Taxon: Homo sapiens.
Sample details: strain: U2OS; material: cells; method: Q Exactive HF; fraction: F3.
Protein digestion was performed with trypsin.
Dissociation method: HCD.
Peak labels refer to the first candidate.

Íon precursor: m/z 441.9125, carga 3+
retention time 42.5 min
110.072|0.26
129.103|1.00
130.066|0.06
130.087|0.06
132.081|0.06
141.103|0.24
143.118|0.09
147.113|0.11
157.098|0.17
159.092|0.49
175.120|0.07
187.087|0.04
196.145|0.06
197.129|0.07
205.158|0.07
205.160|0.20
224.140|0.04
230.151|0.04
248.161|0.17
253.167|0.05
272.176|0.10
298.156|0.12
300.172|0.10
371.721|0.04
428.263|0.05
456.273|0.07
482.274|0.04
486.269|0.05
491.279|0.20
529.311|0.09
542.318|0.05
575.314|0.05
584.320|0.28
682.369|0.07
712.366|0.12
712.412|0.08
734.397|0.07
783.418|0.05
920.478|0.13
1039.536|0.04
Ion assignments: 147.113 y1+ +K, 248.161 y2+ +T, 486.269 y4+ +TH, 712.366 y6+ +PE, 491.279 y8++ +LR, 584.320 y9++ +W, 157.098 b1+ +[Carbamyl]-L, 130.087 y1-NH3+, 230.151 y2-H2O+, 482.274 y8-H2O++, 575.314 y9-H2O++, 129.103 a1+, 428.263 a3+, 272.176 internal-WL-CO, 300.172 internal-WL, 456.273 internal-WLR, 110.072 immonium H, 159.092 immonium W
Putative IDs:
- [Carbamyl]-LWLRPETHTK (99%)
Modifications: carbamylation on the N-terminus | Molecular formula: C60H94N18O16 | Mass error: +4.6 ppm | Share of listed intensity explained: 66% | Bonds covered: 6 of 9 | Source protein: Zinc finger protein 24 (ZNF24, P17028) | Location: 79-88 | Measured neutral mass: 1322.716 Da